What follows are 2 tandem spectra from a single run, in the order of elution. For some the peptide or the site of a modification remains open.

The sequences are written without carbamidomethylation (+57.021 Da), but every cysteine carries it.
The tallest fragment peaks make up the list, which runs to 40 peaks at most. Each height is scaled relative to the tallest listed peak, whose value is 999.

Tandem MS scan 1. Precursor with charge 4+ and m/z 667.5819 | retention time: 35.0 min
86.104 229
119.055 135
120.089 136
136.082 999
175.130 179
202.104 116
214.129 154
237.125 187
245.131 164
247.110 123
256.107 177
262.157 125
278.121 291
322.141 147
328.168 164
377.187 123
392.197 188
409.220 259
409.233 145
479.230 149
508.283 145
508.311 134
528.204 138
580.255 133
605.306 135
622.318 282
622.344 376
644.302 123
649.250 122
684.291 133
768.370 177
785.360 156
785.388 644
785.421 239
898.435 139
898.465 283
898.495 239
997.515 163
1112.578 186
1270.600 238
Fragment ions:
409.220 → y3 +FSR
508.283 → y4 +V
622.318 → y5 +N
785.388 → y6 +Y
898.465 → y7 +L
1112.578 → y9 +DV
644.302 → b6
392.197 → y3-NH3
605.306 → y5-NH3
768.370 → y6-NH3
528.204 → b5-NH3
684.291 → b7-NH3
Peptide matches: {"STQNNVGLYTYGVGTDVLYNVFSR": 0.40}
Observed mass: 2666.298 Da

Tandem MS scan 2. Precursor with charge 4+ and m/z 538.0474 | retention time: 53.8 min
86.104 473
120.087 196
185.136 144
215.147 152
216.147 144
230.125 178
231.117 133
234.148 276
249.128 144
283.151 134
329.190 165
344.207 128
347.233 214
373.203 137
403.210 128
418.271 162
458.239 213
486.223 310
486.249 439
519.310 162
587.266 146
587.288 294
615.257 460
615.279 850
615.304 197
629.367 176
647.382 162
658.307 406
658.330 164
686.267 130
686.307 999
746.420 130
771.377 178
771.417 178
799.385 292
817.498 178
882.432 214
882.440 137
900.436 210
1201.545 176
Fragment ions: -
Peptide matches: unidentified
Observed mass: 2148.160 Da

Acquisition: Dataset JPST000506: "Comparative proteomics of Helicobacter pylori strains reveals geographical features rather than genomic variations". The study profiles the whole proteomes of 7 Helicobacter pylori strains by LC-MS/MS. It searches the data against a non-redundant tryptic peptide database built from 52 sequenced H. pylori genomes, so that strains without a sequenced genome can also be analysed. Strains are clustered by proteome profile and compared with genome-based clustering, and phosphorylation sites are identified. Experimental condition: organism: Helicobacter pylori. The proteins underwent trypsin digestion.